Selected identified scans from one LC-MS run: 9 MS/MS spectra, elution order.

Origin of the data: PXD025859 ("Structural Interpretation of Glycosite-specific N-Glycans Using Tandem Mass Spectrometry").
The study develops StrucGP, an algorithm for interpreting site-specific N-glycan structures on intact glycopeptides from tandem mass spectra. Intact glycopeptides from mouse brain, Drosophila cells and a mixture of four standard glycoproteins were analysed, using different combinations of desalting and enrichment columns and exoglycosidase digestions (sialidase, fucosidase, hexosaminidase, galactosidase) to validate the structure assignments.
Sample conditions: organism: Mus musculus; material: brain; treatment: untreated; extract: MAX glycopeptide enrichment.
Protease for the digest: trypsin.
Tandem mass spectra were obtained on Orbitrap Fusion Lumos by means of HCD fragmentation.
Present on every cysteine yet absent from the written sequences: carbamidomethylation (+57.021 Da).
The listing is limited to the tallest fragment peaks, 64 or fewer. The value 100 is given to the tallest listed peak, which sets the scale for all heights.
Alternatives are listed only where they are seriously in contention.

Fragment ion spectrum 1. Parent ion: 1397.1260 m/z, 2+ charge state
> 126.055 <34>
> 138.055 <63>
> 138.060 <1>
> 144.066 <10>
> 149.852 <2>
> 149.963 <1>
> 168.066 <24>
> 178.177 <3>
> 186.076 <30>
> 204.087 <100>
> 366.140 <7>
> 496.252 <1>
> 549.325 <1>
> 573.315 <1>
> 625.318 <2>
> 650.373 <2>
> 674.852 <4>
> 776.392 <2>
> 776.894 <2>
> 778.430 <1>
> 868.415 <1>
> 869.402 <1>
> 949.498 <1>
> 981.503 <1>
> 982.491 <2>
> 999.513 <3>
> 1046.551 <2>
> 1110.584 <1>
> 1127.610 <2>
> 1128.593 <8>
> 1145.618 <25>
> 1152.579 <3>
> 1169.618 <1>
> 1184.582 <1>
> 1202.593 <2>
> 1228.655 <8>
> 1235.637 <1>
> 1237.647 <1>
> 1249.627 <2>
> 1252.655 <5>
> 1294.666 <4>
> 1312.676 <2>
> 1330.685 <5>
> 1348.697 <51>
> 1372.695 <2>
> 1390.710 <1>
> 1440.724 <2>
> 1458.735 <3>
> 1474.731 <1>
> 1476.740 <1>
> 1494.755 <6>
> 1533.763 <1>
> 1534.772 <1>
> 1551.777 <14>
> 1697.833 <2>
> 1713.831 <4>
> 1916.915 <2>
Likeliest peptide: VPGN[+1647.6132]QTSTTLK 0.90
Ions assigned:
549.325  y5
650.373  y6 +T
778.430  y7 +Q
949.498  y9 +GN
1046.551  y10 +P
496.252  b5
999.513  b10
868.415  b9-H2O
869.402  b9-NH3
981.503  b10-H2O
982.491  b10-NH3
138.055  ox HexNAc fragment
144.066  ox HexNAc fragment
168.066  ox HexNAc-2H2O
186.076  ox HexNAc-H2O
204.087  ox HexNAc
366.140  ox HexHexNAc
573.315  Y0++
674.852  Y1++
776.392  Y2++
1145.618  Y0
1348.697  Y1
1494.755  Y1+Fuc
1551.777  Y2
1697.833  Y2+Fuc
1713.831  Y3
776.894  Y2++ isotope

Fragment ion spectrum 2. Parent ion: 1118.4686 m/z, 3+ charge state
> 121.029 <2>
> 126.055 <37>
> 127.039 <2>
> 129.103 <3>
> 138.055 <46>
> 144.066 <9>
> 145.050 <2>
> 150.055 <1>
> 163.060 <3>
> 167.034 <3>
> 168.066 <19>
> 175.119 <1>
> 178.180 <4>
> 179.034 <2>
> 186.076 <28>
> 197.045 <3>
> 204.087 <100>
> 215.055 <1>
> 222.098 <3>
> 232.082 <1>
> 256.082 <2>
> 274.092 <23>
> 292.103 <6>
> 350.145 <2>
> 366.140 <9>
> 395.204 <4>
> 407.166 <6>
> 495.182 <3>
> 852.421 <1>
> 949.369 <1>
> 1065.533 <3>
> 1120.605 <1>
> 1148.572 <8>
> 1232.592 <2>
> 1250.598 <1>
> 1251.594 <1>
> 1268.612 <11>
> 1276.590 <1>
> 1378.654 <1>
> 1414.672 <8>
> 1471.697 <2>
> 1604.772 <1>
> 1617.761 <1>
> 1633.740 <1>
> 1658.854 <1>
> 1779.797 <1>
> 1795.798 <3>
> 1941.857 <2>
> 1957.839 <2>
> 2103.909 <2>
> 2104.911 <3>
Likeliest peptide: NVTLQDYGR plus an N-glycan near 2288 Da; its composition is open 0.90
Ions assigned:
175.119  y1 +R
395.204  y3 +YG
852.421  y7
138.055  ox HexNAc fragment
144.066  ox HexNAc fragment
168.066  ox HexNAc-2H2O
186.076  ox HexNAc-H2O
204.087  ox HexNAc
274.092  ox NeuAc-H2O
292.103  ox NeuAc
366.140  ox HexHexNAc
1065.533  Y0
1268.612  Y1
1414.672  Y1+Fuc
1471.697  Y2
1617.761  Y2+Fuc
1633.740  Y3
1795.798  Y4
1957.839  Y5

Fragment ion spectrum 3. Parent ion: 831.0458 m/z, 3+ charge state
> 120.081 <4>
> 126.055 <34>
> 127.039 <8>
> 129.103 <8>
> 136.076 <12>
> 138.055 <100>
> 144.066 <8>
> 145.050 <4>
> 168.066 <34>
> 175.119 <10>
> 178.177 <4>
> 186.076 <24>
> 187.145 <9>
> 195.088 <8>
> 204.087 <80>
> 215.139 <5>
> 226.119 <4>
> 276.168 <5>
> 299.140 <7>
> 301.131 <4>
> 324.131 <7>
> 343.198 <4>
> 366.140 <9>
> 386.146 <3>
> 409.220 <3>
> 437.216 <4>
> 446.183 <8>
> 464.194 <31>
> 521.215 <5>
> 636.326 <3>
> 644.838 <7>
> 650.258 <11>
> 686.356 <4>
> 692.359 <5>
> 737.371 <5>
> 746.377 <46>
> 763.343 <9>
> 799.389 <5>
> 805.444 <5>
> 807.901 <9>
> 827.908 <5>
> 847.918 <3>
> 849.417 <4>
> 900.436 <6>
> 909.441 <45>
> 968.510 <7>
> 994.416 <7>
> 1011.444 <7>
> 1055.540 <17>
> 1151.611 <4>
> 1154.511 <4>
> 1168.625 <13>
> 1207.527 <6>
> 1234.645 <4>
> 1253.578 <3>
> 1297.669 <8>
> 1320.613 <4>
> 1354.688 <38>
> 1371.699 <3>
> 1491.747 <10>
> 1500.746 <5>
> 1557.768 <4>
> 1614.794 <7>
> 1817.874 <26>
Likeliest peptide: YYHGELSYLNVTR plus an N-glycan near 876 Da; its composition is open 0.90
Ions assigned:
175.119  y1 +R
276.168  y2 +T
1151.611  y10
644.838  y11++ +H
464.194  b3 +YYH
521.215  b4 +G
650.258  b5 +E
763.343  b6 +L
636.326  y11-NH3++
446.183  b3-H2O
299.140  a2
138.055  ox HexNAc fragment
144.066  ox HexNAc fragment
168.066  ox HexNAc-2H2O
186.076  ox HexNAc-H2O
204.087  ox HexNAc
366.140  ox HexHexNAc
807.901  Y0++
909.441  Y1++
1614.794  Y0
1817.874  Y1
195.088  int(HG)
301.131  int(YH)
324.131  int(HGE)
437.216  int(HGEL)
136.076  imm Y

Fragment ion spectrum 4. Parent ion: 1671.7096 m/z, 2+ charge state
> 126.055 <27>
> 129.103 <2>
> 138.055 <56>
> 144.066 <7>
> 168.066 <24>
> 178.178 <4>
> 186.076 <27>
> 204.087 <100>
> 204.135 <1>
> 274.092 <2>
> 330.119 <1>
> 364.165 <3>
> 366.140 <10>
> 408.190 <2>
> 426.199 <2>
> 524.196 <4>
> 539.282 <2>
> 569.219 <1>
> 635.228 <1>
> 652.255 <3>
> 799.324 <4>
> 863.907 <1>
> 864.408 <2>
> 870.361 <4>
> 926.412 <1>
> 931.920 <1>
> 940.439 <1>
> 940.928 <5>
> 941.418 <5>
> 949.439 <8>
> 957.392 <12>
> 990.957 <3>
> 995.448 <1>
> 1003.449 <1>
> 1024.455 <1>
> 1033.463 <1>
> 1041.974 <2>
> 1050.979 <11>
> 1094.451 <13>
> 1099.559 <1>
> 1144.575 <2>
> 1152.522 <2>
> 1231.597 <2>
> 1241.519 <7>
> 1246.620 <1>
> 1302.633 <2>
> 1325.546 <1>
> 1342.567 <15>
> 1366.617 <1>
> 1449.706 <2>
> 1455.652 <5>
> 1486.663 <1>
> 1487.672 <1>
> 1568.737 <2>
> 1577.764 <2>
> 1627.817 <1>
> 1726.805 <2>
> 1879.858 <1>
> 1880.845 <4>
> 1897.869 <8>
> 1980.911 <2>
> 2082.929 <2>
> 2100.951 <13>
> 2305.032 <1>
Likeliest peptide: GNGTLITFHSAFQCCGK plus an N-glycan near 1445 Da; its composition is open 0.90
Ions assigned:
204.135  y2 +GK
364.165  y3 +C
524.196  y4 +C
652.255  y5 +Q
799.324  y6 +F
870.361  y7 +A
957.392  y8 +S
1094.451  y9 +H
1241.519  y10 +F
1342.567  y11 +T
1455.652  y12 +I
1568.737  y13 +L
1726.805  y15 +GT
863.907  y15++
1099.559  b11
1246.620  b12 +F
129.103  y1-H2O
635.228  y5-NH3
1325.546  y11-NH3
426.199  b5-NH3
539.282  b6-NH3
138.055  ox HexNAc fragment
144.066  ox HexNAc fragment
168.066  ox HexNAc-2H2O
186.076  ox HexNAc-H2O
204.087  ox HexNAc
366.140  ox HexHexNAc
949.439  Y0++
1050.979  Y1++
1152.522  Y2++
1897.869  Y0
2100.951  Y1
864.408  y15++ isotope

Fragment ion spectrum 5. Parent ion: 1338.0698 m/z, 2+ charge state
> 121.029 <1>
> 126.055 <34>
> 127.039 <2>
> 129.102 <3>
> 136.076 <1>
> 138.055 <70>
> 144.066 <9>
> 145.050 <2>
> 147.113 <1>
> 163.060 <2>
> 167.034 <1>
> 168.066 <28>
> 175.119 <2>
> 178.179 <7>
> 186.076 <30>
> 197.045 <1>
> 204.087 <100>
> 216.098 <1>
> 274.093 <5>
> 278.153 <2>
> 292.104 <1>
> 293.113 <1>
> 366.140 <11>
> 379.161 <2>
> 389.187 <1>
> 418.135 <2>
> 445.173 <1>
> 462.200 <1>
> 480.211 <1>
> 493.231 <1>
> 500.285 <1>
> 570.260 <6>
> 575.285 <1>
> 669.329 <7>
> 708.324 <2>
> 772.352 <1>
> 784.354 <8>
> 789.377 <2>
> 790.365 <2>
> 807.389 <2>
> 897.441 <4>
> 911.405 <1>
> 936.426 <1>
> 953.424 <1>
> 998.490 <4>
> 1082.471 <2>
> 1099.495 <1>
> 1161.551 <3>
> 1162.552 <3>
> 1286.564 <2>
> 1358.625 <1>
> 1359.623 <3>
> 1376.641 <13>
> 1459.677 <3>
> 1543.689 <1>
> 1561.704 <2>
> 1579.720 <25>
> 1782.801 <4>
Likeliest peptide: TNYTIDVYEMK carrying about 1298 Da of N-glycan of unsettled composition 0.90
Ions assigned:
147.113  y1 +K
278.153  y2 +M
570.260  y4 +YE
669.329  y5 +V
784.354  y6 +D
897.441  y7 +I
998.490  y8 +T
1161.551  y9 +Y
216.098  b2 +TN
379.161  b3 +Y
480.211  b4 +T
708.324  b6 +ID
807.389  b7 +V
1099.495  b9 +YE
129.102  y1-H2O
389.187  y3-H2O
462.200  b4-H2O
575.285  b5-H2O
789.377  b7-H2O
790.365  b7-NH3
953.424  b8-NH3
1082.471  b9-NH3
138.055  ox HexNAc fragment
144.066  ox HexNAc fragment
168.066  ox HexNAc-2H2O
186.076  ox HexNAc-H2O
204.087  ox HexNAc
366.140  ox HexHexNAc
1376.641  Y0
1579.720  Y1
1782.801  Y2
293.113  int(YE)
493.231  int(YTID)
136.076  imm Y
1162.552  y9 isotope

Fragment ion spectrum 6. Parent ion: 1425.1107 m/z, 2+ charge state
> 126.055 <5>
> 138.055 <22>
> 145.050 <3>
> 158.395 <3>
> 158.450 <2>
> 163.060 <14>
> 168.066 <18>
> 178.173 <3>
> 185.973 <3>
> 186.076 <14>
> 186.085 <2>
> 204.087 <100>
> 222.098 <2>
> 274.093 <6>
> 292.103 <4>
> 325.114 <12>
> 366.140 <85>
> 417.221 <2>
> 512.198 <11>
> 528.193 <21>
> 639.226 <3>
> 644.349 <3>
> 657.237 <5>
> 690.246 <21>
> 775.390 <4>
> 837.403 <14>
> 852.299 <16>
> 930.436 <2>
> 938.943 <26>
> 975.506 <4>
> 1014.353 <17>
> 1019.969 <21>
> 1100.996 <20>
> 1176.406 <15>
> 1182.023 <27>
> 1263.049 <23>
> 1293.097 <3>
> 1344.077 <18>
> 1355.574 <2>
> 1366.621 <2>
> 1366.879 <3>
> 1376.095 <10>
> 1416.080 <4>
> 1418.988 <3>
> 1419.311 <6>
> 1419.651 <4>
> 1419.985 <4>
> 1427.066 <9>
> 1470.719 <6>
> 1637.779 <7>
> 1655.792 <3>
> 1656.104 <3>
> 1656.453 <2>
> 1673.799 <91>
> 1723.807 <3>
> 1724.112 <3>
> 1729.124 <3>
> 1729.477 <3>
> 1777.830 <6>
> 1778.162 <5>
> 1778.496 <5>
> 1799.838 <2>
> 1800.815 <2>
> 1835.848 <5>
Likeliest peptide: FANYSIMNLQNR with an N-glycan of about 1378 Da, composition not settled 0.90
Ions assigned:
417.221  y3 +QNR
644.349  y5 +NL
775.390  y6 +M
975.506  y8 +SI
138.055  ox HexNAc fragment
168.066  ox HexNAc-2H2O
186.076  ox HexNAc-H2O
204.087  ox HexNAc
366.140  ox HexHexNAc
528.193  ox Hex2HexNAc
837.403  Y1++
938.943  Y2++
1019.969  Y3++
1100.996  Y4++
1182.023  Y5++
1470.719  Y0
1673.799  Y1

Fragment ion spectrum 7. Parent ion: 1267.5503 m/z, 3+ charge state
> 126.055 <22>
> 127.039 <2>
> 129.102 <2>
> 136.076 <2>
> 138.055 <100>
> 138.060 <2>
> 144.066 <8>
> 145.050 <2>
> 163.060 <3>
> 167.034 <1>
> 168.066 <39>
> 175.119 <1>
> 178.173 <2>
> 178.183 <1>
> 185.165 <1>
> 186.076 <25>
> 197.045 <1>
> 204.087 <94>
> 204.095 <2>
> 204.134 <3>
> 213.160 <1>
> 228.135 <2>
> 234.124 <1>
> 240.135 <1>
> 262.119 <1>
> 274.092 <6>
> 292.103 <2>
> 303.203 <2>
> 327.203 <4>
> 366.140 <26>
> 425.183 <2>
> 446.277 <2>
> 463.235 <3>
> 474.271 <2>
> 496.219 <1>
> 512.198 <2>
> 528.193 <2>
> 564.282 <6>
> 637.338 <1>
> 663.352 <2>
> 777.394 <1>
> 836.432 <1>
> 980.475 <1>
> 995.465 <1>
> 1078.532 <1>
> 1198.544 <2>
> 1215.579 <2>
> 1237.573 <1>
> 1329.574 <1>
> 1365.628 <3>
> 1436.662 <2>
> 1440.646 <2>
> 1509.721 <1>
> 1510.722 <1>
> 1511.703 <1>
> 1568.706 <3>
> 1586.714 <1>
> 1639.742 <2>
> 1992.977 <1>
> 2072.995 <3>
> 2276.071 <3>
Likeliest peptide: VINFYAGANQSMNVTCVGK with an N-glycan of about 1728 Da, composition not settled 0.90
Ions assigned:
204.134  y2 +GK
303.203  y3 +V
463.235  y4 +C
564.282  y5 +T
663.352  y6 +V
777.394  y7 +N
995.465  y9 +SM
1237.573  y11 +NQ
1365.628  y13 +GA
1436.662  y14 +A
213.160  b2 +VI
327.203  b3 +N
474.271  b4 +F
637.338  b5 +Y
836.432  b8 +AGA
1078.532  b10 +NQ
1509.721  b14
129.102  y1-H2O
185.165  a2
446.277  a4
138.055  ox HexNAc fragment
144.066  ox HexNAc fragment
168.066  ox HexNAc-2H2O
186.076  ox HexNAc-H2O
204.087  ox HexNAc
366.140  ox HexHexNAc
512.198  ox HexHexNAcFuc
528.193  ox Hex2HexNAc
2072.995  Y0
2276.071  Y1
228.135  int(IN)
234.124  int(NF-CO)
262.119  int(NF)
425.183  int(NFY)
496.219  int(NFYA)
136.076  imm Y
1510.722  b14 isotope

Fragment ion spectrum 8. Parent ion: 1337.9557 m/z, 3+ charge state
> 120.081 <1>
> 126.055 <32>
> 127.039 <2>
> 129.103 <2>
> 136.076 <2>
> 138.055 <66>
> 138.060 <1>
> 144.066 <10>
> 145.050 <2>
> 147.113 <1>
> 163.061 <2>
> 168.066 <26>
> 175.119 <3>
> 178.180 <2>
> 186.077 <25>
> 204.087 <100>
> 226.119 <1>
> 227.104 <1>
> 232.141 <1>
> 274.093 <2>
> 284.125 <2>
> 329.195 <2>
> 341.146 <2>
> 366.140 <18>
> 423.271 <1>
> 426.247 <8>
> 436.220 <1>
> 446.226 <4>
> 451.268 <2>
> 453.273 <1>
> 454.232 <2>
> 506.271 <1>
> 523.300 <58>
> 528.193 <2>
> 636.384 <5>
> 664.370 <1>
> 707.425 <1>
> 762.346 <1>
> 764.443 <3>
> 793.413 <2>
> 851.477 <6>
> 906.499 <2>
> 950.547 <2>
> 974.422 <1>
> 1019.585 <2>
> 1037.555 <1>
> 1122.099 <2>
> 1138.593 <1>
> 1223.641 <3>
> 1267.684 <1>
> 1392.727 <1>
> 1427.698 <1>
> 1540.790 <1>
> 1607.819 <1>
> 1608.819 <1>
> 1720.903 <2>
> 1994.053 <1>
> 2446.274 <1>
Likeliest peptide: IGPGEPLELLCNVSGALPPPGR, glycosylated (about 1769 Da of glycan, composition uncertain) 0.90
Ions assigned:
175.119  y1 +R
232.141  y2 +G
329.195  y3 +P
426.247  y4 +P
523.300  y5 +P
636.384  y6 +L
707.425  y7 +A
764.443  y8 +G
851.477  y9 +S
950.547  y10 +V
454.232  b5
664.370  b7 +PL
793.413  b8 +E
906.499  b9 +L
1019.585  b10 +L
1392.727  b13 +CNV
1607.819  b16 +SGA
1720.903  b17 +L
506.271  y5-NH3
436.220  b5-H2O
1994.053  b20-H2O
138.055  ox HexNAc fragment
144.066  ox HexNAc fragment
168.066  ox HexNAc-2H2O
186.077  ox HexNAc-H2O
204.087  ox HexNAc
366.140  ox HexHexNAc
528.193  ox Hex2HexNAc
1122.099  Y0++
1223.641  Y1++
2446.274  Y1
227.104  int(EP)
284.125  int(PGE)
341.146  int(GPGE)
453.273  int(PLEL)
1608.819  b16 isotope

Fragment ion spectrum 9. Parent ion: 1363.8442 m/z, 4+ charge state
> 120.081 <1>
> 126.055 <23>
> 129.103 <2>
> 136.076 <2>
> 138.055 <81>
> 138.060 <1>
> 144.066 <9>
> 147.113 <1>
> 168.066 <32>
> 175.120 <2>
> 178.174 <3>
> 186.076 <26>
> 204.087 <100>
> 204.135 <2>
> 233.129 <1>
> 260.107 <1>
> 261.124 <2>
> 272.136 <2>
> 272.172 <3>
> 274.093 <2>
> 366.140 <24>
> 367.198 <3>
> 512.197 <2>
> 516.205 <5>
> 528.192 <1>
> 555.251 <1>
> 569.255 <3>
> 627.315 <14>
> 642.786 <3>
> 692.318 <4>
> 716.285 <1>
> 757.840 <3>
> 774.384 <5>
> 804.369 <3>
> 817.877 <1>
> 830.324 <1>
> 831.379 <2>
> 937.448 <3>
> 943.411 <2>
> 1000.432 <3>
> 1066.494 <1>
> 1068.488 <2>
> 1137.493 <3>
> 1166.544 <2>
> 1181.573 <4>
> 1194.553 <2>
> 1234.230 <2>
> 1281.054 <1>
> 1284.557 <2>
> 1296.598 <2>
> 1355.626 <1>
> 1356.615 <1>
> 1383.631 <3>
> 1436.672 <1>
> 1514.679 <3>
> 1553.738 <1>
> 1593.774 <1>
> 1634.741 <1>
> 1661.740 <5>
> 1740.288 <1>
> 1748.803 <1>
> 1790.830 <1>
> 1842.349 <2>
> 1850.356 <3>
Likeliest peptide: RDEDAENLGHFVMFPANGSIDLMYFPYYGK plus an N-glycan near 1956 Da; its composition is open 0.90
Ions assigned:
147.113  y1 +K
204.135  y2 +G
367.198  y3 +Y
627.315  y5 +PY
774.384  y6 +F
937.448  y7 +Y
1068.488  y8 +M
1181.573  y9 +L
1296.598  y10 +D
1553.738  y13 +GSI
272.136  b2 +RD
516.205  b4 +ED
716.285  b6 +AE
830.324  b7 +N
943.411  b8 +L
1000.432  b9 +G
1137.493  b10 +H
569.255  b10++
1284.557  b11 +F
642.786  b11++
1383.631  b12 +V
692.318  b12++
1514.679  b13 +M
757.840  b13++
1661.740  b14 +F
831.379  b14++
129.103  y1-H2O
138.055  ox HexNAc fragment
144.066  ox HexNAc fragment
168.066  ox HexNAc-2H2O
186.076  ox HexNAc-H2O
204.087  ox HexNAc
366.140  ox HexHexNAc
512.197  ox HexHexNAcFuc
528.192  ox Hex2HexNAc
1748.803  Y0++
1850.356  Y1++
233.129  int(PY-CO)
261.124  int(PY)
120.081  imm F
136.076  imm Y